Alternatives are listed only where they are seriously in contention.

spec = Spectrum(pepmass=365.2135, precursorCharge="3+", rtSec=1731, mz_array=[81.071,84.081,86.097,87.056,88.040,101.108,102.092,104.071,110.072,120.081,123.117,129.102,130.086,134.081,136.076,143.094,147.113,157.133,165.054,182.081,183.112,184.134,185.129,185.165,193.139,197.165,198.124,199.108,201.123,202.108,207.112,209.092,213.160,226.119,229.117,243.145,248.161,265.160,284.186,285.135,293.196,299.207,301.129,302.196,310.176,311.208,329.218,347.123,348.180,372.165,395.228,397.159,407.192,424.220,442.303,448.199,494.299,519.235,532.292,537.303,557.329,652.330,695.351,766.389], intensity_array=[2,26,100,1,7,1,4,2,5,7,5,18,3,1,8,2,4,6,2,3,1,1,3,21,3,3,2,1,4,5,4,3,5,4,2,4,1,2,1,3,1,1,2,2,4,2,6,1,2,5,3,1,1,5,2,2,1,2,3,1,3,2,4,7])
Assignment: KSLLDLNKY
Confidence: firm
Alternative assignments: none
Modifications: none
Precursor error: +0.7 ppm
Explained intensity: 54%
Backbone bonds with an ion: 6 of 8
Protein match: Krueppel-like factor 9 (KLF9, Q13886)
Species: Homo sapiens
Neutral mass: 1092.619 Da
Assigned peaks: {"imm. L/I": 86.097, "imm. K-NH3": 84.081, "imm. Y": 136.076, "imm. D": 88.040, "b3+": 329.218, "y3+": 424.220, "internal NK": 243.145, "y2+": 310.176, "internal SL": 201.123, "b5+": 557.329, "y1+": 182.081, "b3-H2O+": 311.208, "internal LD": 229.117, "b4+": 442.303, "b2-H2O+": 198.124, "y5+": 652.330, "a1+": 101.108, "imm. N": 87.056, "internal SL-H2O": 183.112, "y3-NH3+": 407.192, "y4+": 537.303, "b2-NH3+": 199.108}

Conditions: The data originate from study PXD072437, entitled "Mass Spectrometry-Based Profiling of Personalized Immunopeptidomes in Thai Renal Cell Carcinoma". Source species: Homo sapiens. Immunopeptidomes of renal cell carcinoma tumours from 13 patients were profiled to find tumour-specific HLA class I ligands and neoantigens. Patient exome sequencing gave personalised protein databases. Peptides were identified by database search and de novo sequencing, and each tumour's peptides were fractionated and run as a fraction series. Sample conditions: material: kidney tumour tissue; clinical group: renal cell carcinoma; extract: HLA class I immunopeptides (W6/32 immunoprecipitation); fraction: 3. A protease was not used on the sample before the peptides were measured. Instrument of acquisition: Q Exactive HF.